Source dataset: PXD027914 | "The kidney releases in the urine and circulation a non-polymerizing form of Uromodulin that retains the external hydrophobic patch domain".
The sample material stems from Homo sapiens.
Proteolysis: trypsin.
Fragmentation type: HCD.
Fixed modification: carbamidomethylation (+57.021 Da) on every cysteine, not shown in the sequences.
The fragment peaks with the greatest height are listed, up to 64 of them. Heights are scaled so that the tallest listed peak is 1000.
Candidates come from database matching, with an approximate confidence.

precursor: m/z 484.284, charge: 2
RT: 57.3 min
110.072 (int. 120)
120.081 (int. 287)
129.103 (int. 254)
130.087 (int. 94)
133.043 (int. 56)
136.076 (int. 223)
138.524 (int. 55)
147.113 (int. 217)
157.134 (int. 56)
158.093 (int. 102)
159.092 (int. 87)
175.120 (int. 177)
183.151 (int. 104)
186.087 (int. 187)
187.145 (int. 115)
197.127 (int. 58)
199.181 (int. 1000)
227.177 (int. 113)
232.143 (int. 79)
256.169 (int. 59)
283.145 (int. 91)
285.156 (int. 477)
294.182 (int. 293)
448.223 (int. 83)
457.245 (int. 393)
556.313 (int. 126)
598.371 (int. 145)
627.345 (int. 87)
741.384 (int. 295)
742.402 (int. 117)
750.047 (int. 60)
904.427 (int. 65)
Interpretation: LINAVYFK, near certain
Modified residues: none; Share of listed intensity explained: 73%; Bond coverage: 6 of 7; From protein: Neuroserpin (SERPINI1, Q99574); Position in protein: 180-187; Measured neutral mass: 966.553 Da; Termini: one end was not made by the enzyme
Peak annotations: 120.081 = Imm-F | 129.103 = y1-H2O | 130.087 = y1-NH3 | 136.076 = Imm-Y | 147.113 = y1 | 158.093 = int NA-CO | 186.087 = int NA | 199.181 = a2 | 227.177 = b2 | 285.156 = int NAV | 294.182 = y2 | 457.245 = y3 | 556.313 = y4 | 627.345 = y5 | 741.384 = y6